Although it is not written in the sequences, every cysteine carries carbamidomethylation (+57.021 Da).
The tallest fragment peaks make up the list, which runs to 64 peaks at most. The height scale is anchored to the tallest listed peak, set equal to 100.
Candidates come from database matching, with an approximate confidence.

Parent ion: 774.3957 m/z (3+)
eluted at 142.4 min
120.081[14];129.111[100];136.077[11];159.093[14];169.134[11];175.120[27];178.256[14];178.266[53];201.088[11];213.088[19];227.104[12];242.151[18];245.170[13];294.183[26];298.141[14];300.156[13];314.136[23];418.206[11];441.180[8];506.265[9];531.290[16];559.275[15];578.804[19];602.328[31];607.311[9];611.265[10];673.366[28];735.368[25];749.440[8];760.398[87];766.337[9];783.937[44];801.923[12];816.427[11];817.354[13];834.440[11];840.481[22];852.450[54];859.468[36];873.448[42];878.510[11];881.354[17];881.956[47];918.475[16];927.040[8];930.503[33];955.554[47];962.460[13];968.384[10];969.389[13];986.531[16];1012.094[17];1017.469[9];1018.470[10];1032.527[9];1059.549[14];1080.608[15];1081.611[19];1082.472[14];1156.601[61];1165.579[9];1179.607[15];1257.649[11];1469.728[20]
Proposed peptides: {"LQSTEPPVPDTPEAVSAALNER": "99%"}
Modified residues: none | Formula: C99H161N27O37 | Theoretical neutral mass: 2320.1547 Da | Backbone bonds with an ion: 14 of 21 | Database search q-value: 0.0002 | Protein's organism: Rhizobium etli | Neutral mass: 2320.165 Da
Peak labels:
120.081[14] "n/a";129.111[100] "n/a";136.077[11] "n/a";159.093[14] "n/a";169.134[11] "n/a";175.120[27] "y1";178.256[14] "n/a";178.266[53] "n/a";201.088[11] "internal EA";213.088[19] "internal PD";227.104[12] "internal EP";242.151[18] "b2";245.170[13] "n/a";294.183[26] "internal PPV";298.141[14] "internal PEA";300.156[13] "internal EAV";314.136[23] "internal PDT";418.206[11] "y3";441.180[8] "n/a";506.265[9] "internal PPVPD";531.290[16] "y4";559.275[15] "b5";578.804[19] "y11²⁺";602.328[31] "y5";607.311[9] "internal PPVPDT";611.265[10] "n/a";673.366[28] "y6";735.368[25] "y14²⁺";749.440[8] "n/a";760.398[87] "y7";766.337[9] "n/a";783.937[44] "n/a";801.923[12] "n/a";816.427[11] "n/a";817.354[13] "n/a";834.440[11] "b8-H2O";840.481[22] "n/a";852.450[54] "b8";859.468[36] "y8";873.448[42] "y17-NH3²⁺";878.510[11] "n/a";881.354[17] "n/a";881.956[47] "y17²⁺";918.475[16] "n/a";927.040[8] "n/a";930.503[33] "y9";955.554[47] "n/a";962.460[13] "n/a";968.384[10] "n/a";969.389[13] "n/a";986.531[16] "n/a";1012.094[17] "n/a";1017.469[9] "n/a";1018.470[10] "n/a";1032.527[9] "n/a";1059.549[14] "y10";1080.608[15] "n/a";1081.611[19] "n/a";1082.472[14] "n/a";1156.601[61] "y11";1165.579[9] "b11";1179.607[15] "n/a";1257.649[11] "y12";1469.728[20] "y14"

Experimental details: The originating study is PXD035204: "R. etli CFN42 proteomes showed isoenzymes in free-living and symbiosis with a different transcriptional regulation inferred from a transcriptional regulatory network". The sample comes from Rhizobium etli CFN 42. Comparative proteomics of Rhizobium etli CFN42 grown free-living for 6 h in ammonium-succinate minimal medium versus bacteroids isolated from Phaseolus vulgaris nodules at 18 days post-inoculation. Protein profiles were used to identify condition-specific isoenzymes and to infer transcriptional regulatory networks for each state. The sample: strain: CFN42; material: bacteroids from root nodules; setting: symbiosis with Phaseolus vulgaris; time: 18 days post-inoculation. Proteolysis was carried out with trypsin. Spectra were acquired by HCD fragmentation; the instrument was LTQ.